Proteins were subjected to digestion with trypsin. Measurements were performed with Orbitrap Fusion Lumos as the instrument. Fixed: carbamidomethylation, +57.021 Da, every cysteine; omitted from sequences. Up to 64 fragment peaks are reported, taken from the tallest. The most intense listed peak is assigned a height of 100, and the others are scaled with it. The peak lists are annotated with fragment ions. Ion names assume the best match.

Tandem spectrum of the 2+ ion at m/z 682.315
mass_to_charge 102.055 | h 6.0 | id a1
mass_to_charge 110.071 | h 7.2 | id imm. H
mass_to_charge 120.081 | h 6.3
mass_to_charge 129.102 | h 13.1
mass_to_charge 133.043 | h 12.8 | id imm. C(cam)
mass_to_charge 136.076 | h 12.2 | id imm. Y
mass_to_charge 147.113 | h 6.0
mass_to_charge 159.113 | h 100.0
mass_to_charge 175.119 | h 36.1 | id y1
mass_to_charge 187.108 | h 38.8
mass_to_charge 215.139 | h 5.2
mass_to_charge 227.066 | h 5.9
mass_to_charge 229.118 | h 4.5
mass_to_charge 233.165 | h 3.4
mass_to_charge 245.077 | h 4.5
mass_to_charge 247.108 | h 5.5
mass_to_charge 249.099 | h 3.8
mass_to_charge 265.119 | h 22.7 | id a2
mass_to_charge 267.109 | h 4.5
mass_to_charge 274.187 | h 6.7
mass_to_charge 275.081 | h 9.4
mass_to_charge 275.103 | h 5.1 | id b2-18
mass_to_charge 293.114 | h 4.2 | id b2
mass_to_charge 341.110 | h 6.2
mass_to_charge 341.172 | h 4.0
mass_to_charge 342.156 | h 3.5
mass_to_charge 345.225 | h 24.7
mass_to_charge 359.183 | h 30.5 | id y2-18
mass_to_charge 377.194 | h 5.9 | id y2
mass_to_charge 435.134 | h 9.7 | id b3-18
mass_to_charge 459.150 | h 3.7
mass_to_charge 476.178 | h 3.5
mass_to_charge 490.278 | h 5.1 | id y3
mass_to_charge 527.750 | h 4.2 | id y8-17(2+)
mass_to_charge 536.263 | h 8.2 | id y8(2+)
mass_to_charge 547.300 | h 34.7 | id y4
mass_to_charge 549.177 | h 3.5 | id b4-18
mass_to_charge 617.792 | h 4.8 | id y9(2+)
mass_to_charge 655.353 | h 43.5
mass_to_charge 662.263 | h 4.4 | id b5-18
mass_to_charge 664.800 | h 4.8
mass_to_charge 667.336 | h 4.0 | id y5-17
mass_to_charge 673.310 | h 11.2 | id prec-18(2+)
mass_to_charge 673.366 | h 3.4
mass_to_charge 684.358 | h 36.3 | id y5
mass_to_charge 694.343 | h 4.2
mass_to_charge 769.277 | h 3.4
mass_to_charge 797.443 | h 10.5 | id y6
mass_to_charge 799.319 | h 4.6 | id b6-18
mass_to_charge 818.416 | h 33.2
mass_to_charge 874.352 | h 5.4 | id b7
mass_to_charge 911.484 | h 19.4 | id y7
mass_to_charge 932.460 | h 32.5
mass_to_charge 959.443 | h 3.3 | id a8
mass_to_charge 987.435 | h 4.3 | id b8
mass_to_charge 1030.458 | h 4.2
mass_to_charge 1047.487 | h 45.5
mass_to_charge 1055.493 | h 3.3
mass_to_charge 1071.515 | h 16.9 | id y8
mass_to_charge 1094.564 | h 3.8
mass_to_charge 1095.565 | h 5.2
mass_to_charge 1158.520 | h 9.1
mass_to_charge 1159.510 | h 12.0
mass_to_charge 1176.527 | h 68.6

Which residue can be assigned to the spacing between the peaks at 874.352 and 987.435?
The distance between the peaks is 113.083, which fits the residue mass of leucine or isoleucine (L/I), 113.084.

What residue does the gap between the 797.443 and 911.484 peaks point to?
A difference of 114.041 is observed; it matches asparagine (N), residue mass 114.043.

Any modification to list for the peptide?
Yes - oxidation on W9.

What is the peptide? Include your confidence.
EYCNLHGLW[Oxidation]R
Certainty: probable
Other candidates: -

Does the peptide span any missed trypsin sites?
Missed sites: 0.